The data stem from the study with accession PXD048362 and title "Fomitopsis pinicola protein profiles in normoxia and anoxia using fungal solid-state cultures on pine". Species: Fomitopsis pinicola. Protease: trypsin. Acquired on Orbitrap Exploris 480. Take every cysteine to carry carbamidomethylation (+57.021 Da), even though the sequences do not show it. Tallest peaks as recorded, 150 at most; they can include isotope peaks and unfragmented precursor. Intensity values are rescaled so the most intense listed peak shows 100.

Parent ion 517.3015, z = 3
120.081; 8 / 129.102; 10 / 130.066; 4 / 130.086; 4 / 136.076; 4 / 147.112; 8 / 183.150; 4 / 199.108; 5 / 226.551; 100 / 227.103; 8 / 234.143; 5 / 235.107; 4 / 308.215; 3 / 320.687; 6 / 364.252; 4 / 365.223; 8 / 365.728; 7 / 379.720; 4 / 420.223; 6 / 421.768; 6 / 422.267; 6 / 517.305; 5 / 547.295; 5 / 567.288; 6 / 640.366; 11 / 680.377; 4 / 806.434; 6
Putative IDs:
1. DFRKPLIIFWSK | 99%
PTMs: none; Formula: C77H116N18O16; Intensity explained: 24%; Cleavages seen: 6 of 11; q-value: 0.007; Measured neutral mass: 1548.883 Da
Annotated peaks: 120.081 F immonium, 129.102 y1-H2O+, 130.086 y1-NH3+, 147.112 y1+, 234.143 y2+, 235.107 a2+, 420.223 y3+, 547.295 b4+, 567.288 y4+, 680.377 y5+